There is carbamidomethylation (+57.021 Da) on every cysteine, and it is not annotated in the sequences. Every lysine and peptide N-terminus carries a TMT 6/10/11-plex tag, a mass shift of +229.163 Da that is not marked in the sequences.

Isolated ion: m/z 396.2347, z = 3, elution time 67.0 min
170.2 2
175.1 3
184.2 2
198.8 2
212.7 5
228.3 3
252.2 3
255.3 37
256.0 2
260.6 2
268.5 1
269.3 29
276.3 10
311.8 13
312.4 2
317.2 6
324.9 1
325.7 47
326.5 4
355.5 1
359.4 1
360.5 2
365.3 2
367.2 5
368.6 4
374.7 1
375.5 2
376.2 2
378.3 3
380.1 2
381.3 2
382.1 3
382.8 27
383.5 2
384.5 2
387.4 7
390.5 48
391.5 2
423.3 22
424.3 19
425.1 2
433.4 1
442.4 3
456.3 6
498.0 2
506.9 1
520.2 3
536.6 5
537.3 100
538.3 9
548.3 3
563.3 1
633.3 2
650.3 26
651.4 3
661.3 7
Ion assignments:
mz,ion
175.1,y1+ +R
276.3,y2+ +T
423.3,y3+ +F
537.3,y4+ +N
650.3,y5+ +L
367.2,b1+ +H
456.3,b6++
269.3,y4++ or b3++
325.7,y5++ or b4++
390.5,parent-H2O+++
538.3,y4+ M+1
651.4,y5+ M+1
ID: HGLLNFTR
Confidence: 99%
Modified residues: only the fixed ones; Elemental formula: C51[13C]4H88N15[15N]O13; Theoretical neutral mass: 1185.6821 Da; Mass error: +0.1 ppm; Share of listed intensity explained: 60%; Source protein: histone acetyltransferase (PAPYR_1805, A0ABQ8URD5); Protein positions: 296-303

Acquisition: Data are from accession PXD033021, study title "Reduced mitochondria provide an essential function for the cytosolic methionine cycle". Sample origin: Paratrimastix pyriformis. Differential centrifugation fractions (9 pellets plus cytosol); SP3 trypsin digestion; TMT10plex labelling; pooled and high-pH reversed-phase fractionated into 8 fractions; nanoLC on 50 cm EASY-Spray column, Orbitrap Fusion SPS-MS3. Recorded for this sample: material: cells; tmt channels: differential centrifugation subcellular fractions (LOPIT). Digest: trypsin. Which instrument and fragmentation? Orbitrap Fusion and CID. Expect fragment mass errors of up to 0.5 m/z.